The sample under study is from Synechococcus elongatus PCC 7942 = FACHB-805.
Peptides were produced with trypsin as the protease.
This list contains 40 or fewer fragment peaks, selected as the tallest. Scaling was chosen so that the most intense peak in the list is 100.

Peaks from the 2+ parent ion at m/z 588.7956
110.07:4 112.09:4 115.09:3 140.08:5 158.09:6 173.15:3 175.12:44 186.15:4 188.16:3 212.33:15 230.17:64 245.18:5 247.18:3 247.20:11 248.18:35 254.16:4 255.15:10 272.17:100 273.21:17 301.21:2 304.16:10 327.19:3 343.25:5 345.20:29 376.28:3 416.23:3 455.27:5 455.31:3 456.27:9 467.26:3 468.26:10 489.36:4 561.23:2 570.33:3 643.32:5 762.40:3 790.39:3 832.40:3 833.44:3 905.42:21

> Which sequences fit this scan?
* (+229.16)-DPSNFDPR - 0.99

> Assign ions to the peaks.
  112.09 immonium R-NH3
  158.09 y1-NH3
  175.12 y1
  230.17 cleaved tag
  254.16 y2-H2O
  255.15 y2-NH3
  272.17 y2
  345.20 b1
  561.23 int PSNFD
  643.32 b4
  762.40 a5
  790.39 b5
  832.40 y7
  905.42 b6

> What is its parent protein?
Fructose-1,6-bisphosphate aldolase (cbbA, Q8VW88), residues 295 to 302.

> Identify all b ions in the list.
b1, b4, b5 and b6.

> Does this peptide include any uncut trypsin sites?
The peptide contains none.

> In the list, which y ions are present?
y1, y2 and y7.